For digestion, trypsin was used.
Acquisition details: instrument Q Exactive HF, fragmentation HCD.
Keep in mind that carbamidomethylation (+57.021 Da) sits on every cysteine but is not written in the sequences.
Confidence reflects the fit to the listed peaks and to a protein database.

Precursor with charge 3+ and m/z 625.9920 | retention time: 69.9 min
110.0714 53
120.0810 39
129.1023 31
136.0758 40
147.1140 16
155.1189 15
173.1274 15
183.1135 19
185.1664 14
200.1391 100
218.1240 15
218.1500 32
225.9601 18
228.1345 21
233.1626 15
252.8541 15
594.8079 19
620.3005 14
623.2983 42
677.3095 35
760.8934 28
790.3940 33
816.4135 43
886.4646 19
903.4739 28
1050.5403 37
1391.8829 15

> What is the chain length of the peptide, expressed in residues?
Length: 17 residues.

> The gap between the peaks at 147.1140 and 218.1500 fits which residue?
That is a gap of 71.0360, so it matches alanine (A) (residue mass 71.0371).

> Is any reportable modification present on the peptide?
No modification to report.

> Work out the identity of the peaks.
[(147.11, "y1 +K"), (218.15, "y2 +A"), (620.30, "y6"), (677.31, "y7 +G"), (790.39, "y8 +L"), (903.47, "y9 +L"), (1050.54, "y10 +F"), (760.89, "y14++"), (228.13, "b2 +NL"), (129.10, "y1-H2O"), (886.46, "y9-NH3"), (816.41, "y15-NH3++"), (200.14, "a2"), (110.07, "Imm-H"), (120.08, "Imm-F"), (136.08, "Imm-Y")]

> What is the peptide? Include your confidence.
NLQGYIHFLLGSADEAK
Chance of being right: 99%

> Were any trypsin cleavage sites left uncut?
Count: 0.

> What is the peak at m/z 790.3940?
m/z 790.3940 corresponds to y8, i.e. the last 8 residues (LGSADEAK), charge 1+.